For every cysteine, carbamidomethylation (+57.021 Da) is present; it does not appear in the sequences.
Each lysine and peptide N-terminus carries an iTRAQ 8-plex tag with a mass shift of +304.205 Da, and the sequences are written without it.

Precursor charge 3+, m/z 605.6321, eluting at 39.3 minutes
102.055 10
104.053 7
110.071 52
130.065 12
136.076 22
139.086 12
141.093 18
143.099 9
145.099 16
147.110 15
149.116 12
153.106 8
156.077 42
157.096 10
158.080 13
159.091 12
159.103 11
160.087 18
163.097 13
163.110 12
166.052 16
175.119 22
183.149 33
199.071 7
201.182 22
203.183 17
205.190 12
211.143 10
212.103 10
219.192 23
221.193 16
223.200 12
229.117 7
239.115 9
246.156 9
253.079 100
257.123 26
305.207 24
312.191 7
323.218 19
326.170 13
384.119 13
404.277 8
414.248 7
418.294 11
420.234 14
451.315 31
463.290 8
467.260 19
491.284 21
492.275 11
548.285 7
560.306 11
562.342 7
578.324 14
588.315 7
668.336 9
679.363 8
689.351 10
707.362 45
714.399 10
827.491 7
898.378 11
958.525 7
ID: WSEPIDDGGSPITH
Assignment confidence: very high, 99%
Could also be: none
Mods: only the fixed ones; Elemental formula: C73[13C]7H119N20[15N]O27; Calculated mass: 1813.8789 Da; Error: -2.5 ppm; Explained intensity: 32%; Backbone bonds with an ion: 8 of 13; Protein match: Projectin (C7M84_009914, A0A423T5F8); Species: Penaeus vannamei; Observed mass: 1813.874 Da; Cleavage: one end was not made by the enzyme
Fragment matches:
m/z 110.07: immonium H
m/z 707.36: b(3)
m/z 156.08: y(1)
m/z 257.12: y(2)
m/z 491.28: b(1)
m/z 467.26: y(4)
m/z 578.32: b(2)
m/z 326.17: int. PID
m/z 159.09: immonium W
m/z 560.31: b(2)-H2O
m/z 898.38: y(9)
m/z 102.06: immonium E
m/z 689.35: b(3)-H2O
m/z 668.34: y(7)
m/z 239.12: y(2)-H2O
m/z 463.29: a(1)
m/z 679.36: a(3)
m/z 312.19: int. PIT

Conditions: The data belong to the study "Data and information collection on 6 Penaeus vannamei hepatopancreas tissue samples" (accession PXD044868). Sample source (organism): Penaeus vannamei. The sample: material: hepatopancreas; treatment: white spot syndrome virus infection; time: 12 h post infection. Digestion enzyme: trypsin. Mass spectrometer used: Q Exactive HF.